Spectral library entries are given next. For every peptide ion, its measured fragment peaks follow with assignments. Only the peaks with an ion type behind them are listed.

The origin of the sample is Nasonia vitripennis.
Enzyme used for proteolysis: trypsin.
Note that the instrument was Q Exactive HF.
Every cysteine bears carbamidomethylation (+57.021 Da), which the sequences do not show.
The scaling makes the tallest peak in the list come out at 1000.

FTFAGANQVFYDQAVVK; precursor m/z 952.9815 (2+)
969.505=1000 "y8"
378.182=551 "b3-H2O"
1068.574=536 "y9"
1438.729=483 "y13"
1310.671=425 "y11"
822.440=353 "y7"
249.123=347 "b2"
231.113=319 "b2-H2O"
221.128=250 "a2"
659.374=248 "y6"
544.344=245 "y5"
147.113=217 "y1"
1196.632=195 "y10"
1509.764=195 "y14"
246.181=194 "y2"
577.272=179 "b6-H2O"
136.076=149 "immonium Y"
276.133=145 "int FAG"
396.192=145 "b3"
416.286=140 "y4"
1381.720=139 "y12"
820.367=117 "b8-NH3"
1179.601=110 "y10-NH3"
345.250=110 "y3"
243.108=104 "int NQ"
837.389=103 "b8"
524.248=101 "b5"
527.318=101 "y5-NH3"
320.160=100 "int TFA"
315.129=97 "int DQA"
191.117=97 "int FA-CO"
936.460=88 "b9"
467.229=83 "b4"
219.113=80 "int FA"
506.240=76 "b5-H2O"
919.435=73 "b9-NH3"
1293.636=72 "y11-NH3"
Conf.: firm, 99%

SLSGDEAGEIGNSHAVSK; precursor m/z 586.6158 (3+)
173.129=1000 "a2"
799.406=323 "y8"
201.123=248 "b2"
1098.556=180 "y11"
912.487=162 "y9"
260.087=121 "int SGD"
234.145=117 "y2"
779.362=106 "y16++"
1169.594=71 "y12"
742.387=60 "y7"
245.076=59 "int DE"
404.251=57 "y4"
129.102=53 "y1-H2O"
628.339=49 "y6"
549.780=49 "y11++"
147.112=47 "y1"
389.128=45 "int SGDE"
541.308=42 "y5"
316.113=42 "int DEA"
333.213=42 "y3"
1041.535=39 "y10"
145.061=37 "int SG"
770.347=36 "y16-H2O++"
187.071=36 "int GE"
302.097=36 "int GDE"
288.155=33 "b3"
456.746=32 "y9++"
258.108=31 "int EAG"
173.056=26 "int GD"
1081.522=16 "y11-NH3"
782.387=15 "y8-NH3"
400.207=15 "y8++"
130.086=15 "y1-NH3"
201.088=15 "int EA"
242.077=14 "int SGD-H2O"
373.132=14 "int GDEA"
781.383=13 "y8-H2O"
640.815=13 "y13-H2O++"
216.134=13 "y2-H2O"
1151.562=11 "y12-H2O"
Conf.: firm, 99%

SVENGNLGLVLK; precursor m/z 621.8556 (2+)
159.112=1000 "a2"
187.107=365 "b2"
86.097=293 "immonium L/I"
1056.601=286 "y10"
129.102=242 "y1-H2O"
529.369=193 "y5"
147.112=193 "y1"
927.562=172 "y9"
260.196=151 "y2"
813.519=128 "y8"
359.263=101 "y3"
102.055=99 "immonium E"
130.085=78 "y1-NH3"
1039.583=75 "y10-NH3"
642.452=75 "y6"
201.123=56 "int VE-CO"
87.055=49 "immonium N"
226.081=45 "int EN-H2O"
1038.584=44 "y10-H2O"
756.493=43 "y7"
244.091=39 "int EN"
316.149=38 "b3"
171.113=35 "int LG"
229.117=35 "int VE"
143.117=28 "int LG-CO"
242.185=16 "y2-H2O"
216.097=14 "int EN-CO"
Conf.: firm, 99%

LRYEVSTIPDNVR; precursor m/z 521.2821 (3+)
600.308=1000 "y5"
831.434=286 "b7-H2O"
849.444=284 "b7"
300.658=252 "y5++"
388.229=178 "y3"
562.296=106 "b4"
503.256=100 "y4"
821.449=93 "a7"
934.528=82 "a8"
661.363=79 "b5"
175.118=76 "y1"
730.391=71 "b6-H2O"
136.076=42 "immonium Y"
583.281=39 "y5-NH3"
962.522=39 "b8"
748.397=39 "b6"
713.395=34 "y6"
327.128=33 "int PDN"
187.144=26 "int TI-CO"
426.197=24 "int PDNV"
416.224=22 "b3-NH3"
213.086=13 "int PD"
293.112=13 "int YE"
253.165=13 "b2-NH3"
371.201=13 "y3-NH3"
633.367=12 "a5"
814.440=12 "y7"
215.138=11 "int TI"
Conf.: firm, 99%